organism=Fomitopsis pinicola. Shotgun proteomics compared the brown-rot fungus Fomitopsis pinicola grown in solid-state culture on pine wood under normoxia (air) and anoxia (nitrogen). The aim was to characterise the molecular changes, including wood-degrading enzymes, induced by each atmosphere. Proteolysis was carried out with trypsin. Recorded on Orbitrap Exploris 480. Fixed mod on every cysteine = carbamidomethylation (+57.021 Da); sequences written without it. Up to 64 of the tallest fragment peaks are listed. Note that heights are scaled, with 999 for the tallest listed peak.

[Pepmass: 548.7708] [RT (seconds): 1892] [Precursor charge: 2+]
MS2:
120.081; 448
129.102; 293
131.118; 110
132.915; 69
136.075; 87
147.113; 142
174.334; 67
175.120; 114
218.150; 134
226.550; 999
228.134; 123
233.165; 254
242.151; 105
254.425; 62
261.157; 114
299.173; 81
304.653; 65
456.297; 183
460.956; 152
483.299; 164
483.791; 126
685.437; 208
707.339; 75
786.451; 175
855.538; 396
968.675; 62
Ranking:
1) FLEM(ox)GVADAK, probability 90%
PTMs: oxidation on M4
Elemental formula: C48H77N11O16S
Precursor error: +0.0 ppm
Bonds covered: 4 of 9
Protein: Cytochrome P450 (FOMPIDRAFT_91063, S8FNY4)
Residues: 372-381
Observed mass: 1095.527 Da
Order taken from the database: F1-L2, M4-D8
Peak assignments: 120.081 imm F, 129.102 y1-H2O, 147.113 y1, 218.150 y2, 228.134 int GVA, 233.165 a2, 261.157 b2, 707.339 y7